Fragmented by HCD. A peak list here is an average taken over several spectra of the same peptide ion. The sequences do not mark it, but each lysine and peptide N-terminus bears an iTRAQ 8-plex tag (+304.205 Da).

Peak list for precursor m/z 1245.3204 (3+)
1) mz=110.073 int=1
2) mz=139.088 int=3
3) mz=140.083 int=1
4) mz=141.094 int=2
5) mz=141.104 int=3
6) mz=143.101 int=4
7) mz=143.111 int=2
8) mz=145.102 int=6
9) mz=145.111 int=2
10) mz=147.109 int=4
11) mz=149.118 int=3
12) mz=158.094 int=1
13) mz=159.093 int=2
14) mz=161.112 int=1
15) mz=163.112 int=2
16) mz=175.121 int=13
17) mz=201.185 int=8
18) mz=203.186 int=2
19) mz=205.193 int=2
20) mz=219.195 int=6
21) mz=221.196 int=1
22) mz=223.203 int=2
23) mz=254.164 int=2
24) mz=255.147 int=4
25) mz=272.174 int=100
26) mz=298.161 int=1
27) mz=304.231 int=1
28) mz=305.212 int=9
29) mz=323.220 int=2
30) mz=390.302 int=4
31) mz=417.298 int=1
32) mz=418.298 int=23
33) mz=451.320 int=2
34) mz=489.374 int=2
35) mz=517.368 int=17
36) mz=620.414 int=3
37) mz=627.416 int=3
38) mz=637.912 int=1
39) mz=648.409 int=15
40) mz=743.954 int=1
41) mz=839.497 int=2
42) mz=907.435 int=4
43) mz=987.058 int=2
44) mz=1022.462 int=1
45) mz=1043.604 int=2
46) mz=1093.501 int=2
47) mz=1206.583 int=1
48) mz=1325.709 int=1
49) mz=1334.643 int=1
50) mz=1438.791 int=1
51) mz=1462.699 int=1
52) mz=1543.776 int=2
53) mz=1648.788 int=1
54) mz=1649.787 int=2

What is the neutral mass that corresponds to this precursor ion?
From (m/z − 1.00728) × 3 we get 3732.939 Da.

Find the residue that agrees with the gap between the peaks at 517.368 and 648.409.
That is a gap of 131.041, so it matches methionine (M) (residue mass 131.040).

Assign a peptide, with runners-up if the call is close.
IVMPPKPDENTAALWQQLADAQSSFDPR
P(correct): 99%

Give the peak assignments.
y2 272.174
b1 418.298
b2 517.368
b3 648.409
y1 175.121
intact tag 305.212
a1 390.302
y8 907.435
y2-NH3 255.147
internal PPK 627.416
a3 620.414
y10 1093.501
internal PPKPD 839.497
y25²⁺ 1543.776
y2-H2O 254.164
b13²⁺ 987.058
Imm-W 159.093
y14 13C 1649.787
a2 489.374
b14²⁺ 1043.604
y14 1648.788
b6²⁺ 637.912
y11 1206.583
y1-NH3 158.094
y13 1462.699
y9 1022.462
y12 1334.643
b8²⁺ 743.954

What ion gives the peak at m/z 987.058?
The identity of the m/z 987.058 peak is b13²⁺: the first 13 residues (IVMPPKPDENTAA), charge 2+.